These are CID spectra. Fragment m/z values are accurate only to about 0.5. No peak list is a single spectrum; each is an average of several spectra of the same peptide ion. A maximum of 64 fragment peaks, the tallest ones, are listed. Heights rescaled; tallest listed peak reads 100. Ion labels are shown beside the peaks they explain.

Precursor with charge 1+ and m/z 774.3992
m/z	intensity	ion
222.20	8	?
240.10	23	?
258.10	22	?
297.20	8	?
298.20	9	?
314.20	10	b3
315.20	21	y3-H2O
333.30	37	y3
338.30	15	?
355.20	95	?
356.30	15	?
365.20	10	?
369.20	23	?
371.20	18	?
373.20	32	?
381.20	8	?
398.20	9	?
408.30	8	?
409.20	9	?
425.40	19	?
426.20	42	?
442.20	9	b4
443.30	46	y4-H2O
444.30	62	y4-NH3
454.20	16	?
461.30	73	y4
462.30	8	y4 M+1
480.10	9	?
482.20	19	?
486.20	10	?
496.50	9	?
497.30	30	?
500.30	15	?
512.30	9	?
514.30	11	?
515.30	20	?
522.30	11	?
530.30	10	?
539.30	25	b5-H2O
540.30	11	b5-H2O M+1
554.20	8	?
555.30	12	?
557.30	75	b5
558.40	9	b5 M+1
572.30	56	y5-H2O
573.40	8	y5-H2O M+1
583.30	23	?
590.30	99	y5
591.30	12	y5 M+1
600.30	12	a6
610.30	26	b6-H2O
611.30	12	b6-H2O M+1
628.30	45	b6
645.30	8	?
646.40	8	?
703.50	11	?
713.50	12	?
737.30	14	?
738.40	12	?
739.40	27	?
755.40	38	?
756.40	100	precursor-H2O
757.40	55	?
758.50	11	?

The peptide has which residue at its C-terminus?
Lysine, written K.

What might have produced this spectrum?
AIEQDAK (confidence 99%)

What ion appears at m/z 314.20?
m/z 314.20: b3, the first 3 residues (AIE), charge 1+.

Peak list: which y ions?
y3, y4 and y5.

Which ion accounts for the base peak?
For m/z 756.40, the assignment is precursor-H2O: the whole peptide after loss of water.

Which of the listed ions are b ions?
b3, b4, b5 and b6.